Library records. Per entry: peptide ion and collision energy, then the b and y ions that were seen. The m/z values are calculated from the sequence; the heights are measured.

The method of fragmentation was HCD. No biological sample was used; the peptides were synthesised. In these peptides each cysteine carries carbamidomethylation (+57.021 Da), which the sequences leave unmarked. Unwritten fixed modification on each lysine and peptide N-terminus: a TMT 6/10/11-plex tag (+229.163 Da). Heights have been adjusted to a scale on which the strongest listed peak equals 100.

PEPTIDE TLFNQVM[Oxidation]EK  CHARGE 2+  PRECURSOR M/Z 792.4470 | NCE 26
-----
331.218: 90 = b1
376.276: 100 = y1
444.302: 95 = b2
505.318: 43 = y2
591.370: 78 = b3
652.354: 47 = y3
705.413: 49 = b4
833.472: 77 = b5
879.481: 21 = y5
932.540: 71 = b6
993.524: 44 = y6
1079.576: 13 = b7
1140.592: 47 = y7
1208.618: 28 = b8
1253.676: 30 = y8
-----

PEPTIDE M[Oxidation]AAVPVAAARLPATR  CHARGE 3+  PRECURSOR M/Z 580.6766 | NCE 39
-----
175.119: 94 = y1
222.632: 4 = y4^2
276.167: 3 = y2
347.204: 4 = y3
357.224: 4 = y6^2
377.206: 9 = b1
392.743: 3 = y7^2
428.262: 6 = y8^2
444.257: 49 = y4
448.243: 14 = b2
463.780: 9 = y9^2
519.280: 29 = b3
557.341: 34 = y5
561.841: 62 = y11^2
592.345: 6 = b10^2
611.375: 20 = y12^2
618.348: 60 = b4
646.893: 38 = y13^2
682.412: 100 = y14^2
697.413: 5 = b12^2
783.455: 5 = b14^2
814.469: 5 = b6
926.553: 3 = y9
1122.674: 17 = y11
-----

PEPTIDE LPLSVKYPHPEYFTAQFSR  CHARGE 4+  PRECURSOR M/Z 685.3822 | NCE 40
-----
175.119: 36 = y1
262.151: 5 = y2
343.254: 79 = b1
409.219: 8 = y3
440.307: 3 = b2
498.646: 8 = b9^3
510.251: 1 = y8^2
537.278: 8 = y4
548.878: 100 = b6^2
553.391: 13 = b3
574.011: 8 = b11^3
608.315: 20 = y5
623.299: 3 = y10^2
628.366: 5 = b12^3
630.410: 73 = b7^2
640.423: 19 = b4
677.389: 3 = b13^3
678.936: 5 = b8^2
709.363: 38 = y6
711.071: 2 = b14^3
739.492: 5 = b5
747.466: 27 = b9^2
855.470: 2 = b18^3
856.431: 43 = y7
1015.579: 3 = b13^2
1019.495: 61 = y8
1148.537: 29 = y9
1245.590: 48 = y10
1259.813: 2 = b7
1382.649: 3 = y11
1479.702: 5 = y12
-----

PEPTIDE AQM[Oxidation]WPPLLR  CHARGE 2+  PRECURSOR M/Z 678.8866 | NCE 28
-----
175.119: 100 = y1
301.207: 50 = b1
429.266: 25 = b2
576.301: 25 = b3
595.393: 75 = y5
762.381: 75 = b4
1182.654: 25 = b8
-----